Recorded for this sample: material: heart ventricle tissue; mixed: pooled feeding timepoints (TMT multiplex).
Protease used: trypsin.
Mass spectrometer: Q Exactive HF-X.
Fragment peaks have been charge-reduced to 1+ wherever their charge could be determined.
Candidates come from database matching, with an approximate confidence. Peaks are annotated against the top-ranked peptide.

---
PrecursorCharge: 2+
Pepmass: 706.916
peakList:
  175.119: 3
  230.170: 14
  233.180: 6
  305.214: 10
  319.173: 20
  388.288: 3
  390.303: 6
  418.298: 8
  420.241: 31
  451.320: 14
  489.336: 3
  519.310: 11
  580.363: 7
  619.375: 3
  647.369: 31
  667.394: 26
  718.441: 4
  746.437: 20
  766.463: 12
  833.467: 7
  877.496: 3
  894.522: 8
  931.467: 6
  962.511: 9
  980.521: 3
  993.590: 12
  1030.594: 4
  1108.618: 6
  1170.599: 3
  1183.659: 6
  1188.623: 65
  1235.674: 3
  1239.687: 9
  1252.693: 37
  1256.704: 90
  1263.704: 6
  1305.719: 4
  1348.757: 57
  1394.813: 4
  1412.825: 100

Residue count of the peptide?
The peptide has 7 residues.

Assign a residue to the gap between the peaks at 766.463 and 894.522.
The interval measures 128.059 and matches glutamine (Q), residue mass 128.059.

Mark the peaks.
451.320 → y1 +K[TMTpro]
580.363 → y2 +E
667.394 → y3 +S
766.463 → y4 +V
894.522 → y5 +Q
993.590 → y6 +V
420.241 → b1 +[TMTpro]-D
519.310 → b2 +V
647.369 → b3 +Q
746.437 → b4 +V
833.467 → b5 +S
962.511 → b6 +E
877.496 → y5-NH3
619.375 → a3
718.441 → a4
1412.825 → precursor
305.214 → whole tag

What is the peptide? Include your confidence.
{"[TMTpro]-DVQVSEK[TMTpro]": "99%"}

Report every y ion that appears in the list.
y1, y2, y3, y4, y5 and y6.

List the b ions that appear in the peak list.
b1, b2, b3, b4, b5 and b6.